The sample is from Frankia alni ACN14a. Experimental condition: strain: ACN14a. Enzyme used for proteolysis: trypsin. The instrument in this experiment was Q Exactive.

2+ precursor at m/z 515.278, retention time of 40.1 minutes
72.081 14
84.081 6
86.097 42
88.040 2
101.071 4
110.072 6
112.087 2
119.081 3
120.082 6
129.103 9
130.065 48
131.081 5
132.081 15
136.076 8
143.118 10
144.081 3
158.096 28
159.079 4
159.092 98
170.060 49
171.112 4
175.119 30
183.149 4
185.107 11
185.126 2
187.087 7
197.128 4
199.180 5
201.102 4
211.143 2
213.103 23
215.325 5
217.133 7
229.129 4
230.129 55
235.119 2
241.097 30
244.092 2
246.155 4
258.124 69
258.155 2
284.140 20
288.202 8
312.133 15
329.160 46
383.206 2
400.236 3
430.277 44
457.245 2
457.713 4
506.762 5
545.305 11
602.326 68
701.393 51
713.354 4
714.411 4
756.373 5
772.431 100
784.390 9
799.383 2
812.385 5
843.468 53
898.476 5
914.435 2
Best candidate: WAAVGDALAR
Confidence: secure, 99%
PTMs: none
Elemental formula: C46H72N14O13
Monoisotopic mass: 1028.5403 Da
Explained intensity: 65%
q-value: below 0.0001
Protein match: Arginine--tRNA ligase (argS, Q0RD93)
Ions assigned: 72.08 [imm V], 86.10 [imm L/I], 88.04 [imm D], 112.09 [imm R-NH3], 143.12 [internal AV-CO], 159.09 [imm W], 171.11 [internal AV], 175.12 [y1], 229.13 [y2-NH3], 230.13 [a2], 244.09 [internal GDA], 246.16 [y2], 258.12 [b2], 329.16 [b3], 430.28 [y4], 506.76 [parent-NH3(2+)], 545.31 [y5], 602.33 [y6], 701.39 [y7], 772.43 [y8], 843.47 [y9]